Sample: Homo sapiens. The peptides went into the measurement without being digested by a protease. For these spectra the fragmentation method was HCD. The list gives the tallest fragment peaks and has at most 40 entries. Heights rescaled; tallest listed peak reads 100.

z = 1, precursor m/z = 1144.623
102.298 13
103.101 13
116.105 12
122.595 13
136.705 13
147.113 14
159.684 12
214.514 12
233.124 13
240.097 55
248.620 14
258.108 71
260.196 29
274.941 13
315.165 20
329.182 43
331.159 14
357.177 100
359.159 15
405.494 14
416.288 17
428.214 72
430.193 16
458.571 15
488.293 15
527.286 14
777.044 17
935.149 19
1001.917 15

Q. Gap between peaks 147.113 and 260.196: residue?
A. Subtraction gives 113.083, which matches the residue mass of leucine or isoleucine (L/I) (113.084).

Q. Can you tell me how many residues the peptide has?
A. Residues: 12.

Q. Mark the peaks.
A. {"147.11": "y(1)", "260.20": "y(2)", "416.29": "y(4)", "258.11": "b(3)", "357.18": "b(4)", "428.21": "b(5)", "527.29": "b(6)", "329.18": "a(4)", "315.17": "internal SGVA", "359.16": "internal VSDG"}

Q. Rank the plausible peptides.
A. [+42.0106]-ASGVAVSDGVIK
Certainty: 0.99

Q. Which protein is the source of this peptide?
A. Cofilin-1 (CFL1, P23528), residues 2 to 13.

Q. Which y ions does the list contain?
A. y1, y2 and y4.

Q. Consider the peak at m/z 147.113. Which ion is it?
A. Peak m/z 147.113 -> y(1): the last residue (K), charge 1+.

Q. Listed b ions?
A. b3, b4, b5 and b6.